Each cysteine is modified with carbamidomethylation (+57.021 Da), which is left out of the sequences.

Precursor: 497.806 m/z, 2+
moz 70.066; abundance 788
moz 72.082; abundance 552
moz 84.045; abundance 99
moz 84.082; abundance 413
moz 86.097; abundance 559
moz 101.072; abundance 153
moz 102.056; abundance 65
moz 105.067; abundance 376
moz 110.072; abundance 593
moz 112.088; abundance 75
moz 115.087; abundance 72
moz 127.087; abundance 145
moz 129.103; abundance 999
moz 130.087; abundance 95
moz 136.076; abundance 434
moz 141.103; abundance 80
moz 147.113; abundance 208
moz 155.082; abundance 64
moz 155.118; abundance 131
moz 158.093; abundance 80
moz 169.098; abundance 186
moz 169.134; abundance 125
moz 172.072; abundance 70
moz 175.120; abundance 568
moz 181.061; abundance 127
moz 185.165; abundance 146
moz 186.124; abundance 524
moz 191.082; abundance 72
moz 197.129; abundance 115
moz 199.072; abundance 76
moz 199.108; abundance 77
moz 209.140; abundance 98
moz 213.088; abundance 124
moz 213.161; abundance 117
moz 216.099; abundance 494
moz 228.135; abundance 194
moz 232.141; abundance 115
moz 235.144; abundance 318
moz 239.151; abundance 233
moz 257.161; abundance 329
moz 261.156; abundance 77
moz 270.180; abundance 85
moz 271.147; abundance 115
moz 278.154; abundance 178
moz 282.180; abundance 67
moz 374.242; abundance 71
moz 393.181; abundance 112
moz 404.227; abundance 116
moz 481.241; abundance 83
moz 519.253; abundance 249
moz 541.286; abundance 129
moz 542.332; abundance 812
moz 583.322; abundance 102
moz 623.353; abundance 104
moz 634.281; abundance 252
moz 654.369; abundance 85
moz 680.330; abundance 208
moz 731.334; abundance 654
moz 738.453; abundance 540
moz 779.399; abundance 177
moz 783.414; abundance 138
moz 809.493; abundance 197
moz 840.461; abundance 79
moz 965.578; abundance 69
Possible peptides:
1) GKAPVPALGGK	very strong, 99%
Modifications: none
Formula: C45H79N13O12
Monoisotopic mass: 993.5971 Da
Backbone bonds with an ion: 6 of 10
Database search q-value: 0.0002
Protein match: UvrABC system protein B (uvrB, A0ABY3Z926)
Position in protein: 662-672
Precursor neutral mass: 993.597 Da
Stretches of unproven order: G1-K2, P4-V5, P6-A7
Marked peaks: 129.103 -> y1-H2O; 542.332 -> y6; 70.066 -> P immonium; 86.097 -> L/I immonium; 72.082 -> V immonium; 738.453 -> y8; 186.124 -> b2; 84.082 -> K-NH3 immonium; 257.161 -> b3; 239.151 -> b3-H2O; 147.113 -> y1; 809.493 -> y9; 228.135 -> internal-LGG; 169.098 -> b2-NH3; 130.087 -> y1-NH3; 261.156 -> y3; 374.242 -> y4; 282.180 -> internal-PAL

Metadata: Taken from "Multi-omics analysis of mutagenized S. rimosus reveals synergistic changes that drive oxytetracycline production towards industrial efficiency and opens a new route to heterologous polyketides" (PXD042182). The sample was prepared from Streptomyces rimosus subsp. rimosus. Sample conditions: material: cells. For digestion, trypsin was used. These spectra were measured on Q Exactive HF. Note that fragments of known charge are reported as if singly charged.